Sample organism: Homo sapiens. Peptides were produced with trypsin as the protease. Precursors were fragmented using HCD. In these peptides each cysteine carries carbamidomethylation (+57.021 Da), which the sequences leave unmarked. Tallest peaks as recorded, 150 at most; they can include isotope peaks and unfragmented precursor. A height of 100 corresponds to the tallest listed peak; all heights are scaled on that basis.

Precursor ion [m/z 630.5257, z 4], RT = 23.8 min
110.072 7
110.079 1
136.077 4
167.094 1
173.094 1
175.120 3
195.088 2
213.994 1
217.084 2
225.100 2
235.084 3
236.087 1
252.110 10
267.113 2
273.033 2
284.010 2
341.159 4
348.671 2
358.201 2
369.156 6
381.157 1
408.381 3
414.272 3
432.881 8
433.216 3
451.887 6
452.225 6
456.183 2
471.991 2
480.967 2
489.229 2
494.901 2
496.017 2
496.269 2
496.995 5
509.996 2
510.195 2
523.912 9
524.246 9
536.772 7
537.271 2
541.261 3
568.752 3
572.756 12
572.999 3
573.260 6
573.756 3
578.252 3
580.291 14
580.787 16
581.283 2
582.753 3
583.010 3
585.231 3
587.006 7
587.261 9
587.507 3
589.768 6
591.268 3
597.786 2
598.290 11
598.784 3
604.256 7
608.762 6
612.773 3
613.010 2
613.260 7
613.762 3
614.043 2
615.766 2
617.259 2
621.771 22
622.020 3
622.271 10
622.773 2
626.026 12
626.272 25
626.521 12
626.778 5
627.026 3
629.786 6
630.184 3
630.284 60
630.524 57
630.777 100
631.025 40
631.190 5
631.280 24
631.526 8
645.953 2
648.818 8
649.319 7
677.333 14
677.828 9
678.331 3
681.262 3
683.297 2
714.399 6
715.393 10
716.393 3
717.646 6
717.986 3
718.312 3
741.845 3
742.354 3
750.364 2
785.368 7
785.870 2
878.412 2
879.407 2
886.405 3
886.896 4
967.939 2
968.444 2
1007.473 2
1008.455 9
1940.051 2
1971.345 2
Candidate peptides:
#1 SSGHSEYSDSEGHSGFSQ(+0.98)RPHSR, 99%
Modified residues: deamidation on Q18 | Elemental formula: C102H147N35O41 | Calculated monoisotopic mass: 2518.0494 Da | Error: +9.6 ppm | Protein: Filaggrin-2 (FLG2, Q5D862) | Location: 1800-1822 | Organism: Homo sapiens | Neutral mass: 2518.074 Da | Residues whose order the peaks leave open: S8-D9, G15-R19, P20-S22
Ion assignments: 110.072 -> immonium H, 136.077 -> immonium Y, 175.120 -> y1, 341.159 -> a4, 369.156 -> b4, 432.881 -> y11+++, 433.216 -> y11+++ isotope, 451.887 -> y12+++, 452.225 -> y12+++ isotope, 456.183 -> b5, 494.901 -> y13+++, 496.269 -> y4, 510.195 -> b10-H2O++, 523.912 -> y14+++, 524.246 -> y14+++ isotope, 536.772 -> y9++, 537.271 -> y9++ isotope, 572.756 -> y20++++, 580.291 -> y10++, 580.787 -> y10++ isotope, 581.283 -> y10++ 2nd isotope, 585.231 -> b6, 587.006 -> y21++++, 587.261 -> y21++++ isotope, 587.507 -> y21++++ 2nd isotope, 591.268 -> y16+++, 608.762 -> y22++++, 626.026 -> prec-H2O++++, 626.272 -> prec-NH3++++, 626.521 -> prec-NH3++++ isotope, 626.778 -> prec-NH3++++ 2nd isotope, 627.026 -> prec-NH3++++ 3rd isotope, 630.524 -> prec++++, 630.777 -> prec++++ isotope, 631.025 -> prec++++ 2nd isotope, 631.280 -> prec++++ 3rd isotope, 648.818 -> y11++, 649.319 -> y11++ isotope, 677.333 -> y12++, 677.828 -> y12++ isotope, 678.331 -> y12++ 2nd isotope, 717.646 -> y19+++, 717.986 -> y19+++ isotope, 741.845 -> y13++, 742.354 -> y13++ isotope, 785.368 -> y14++, 785.870 -> y14++ isotope, 886.405 -> y16++, 967.939 -> y17++, 968.444 -> y17++ isotope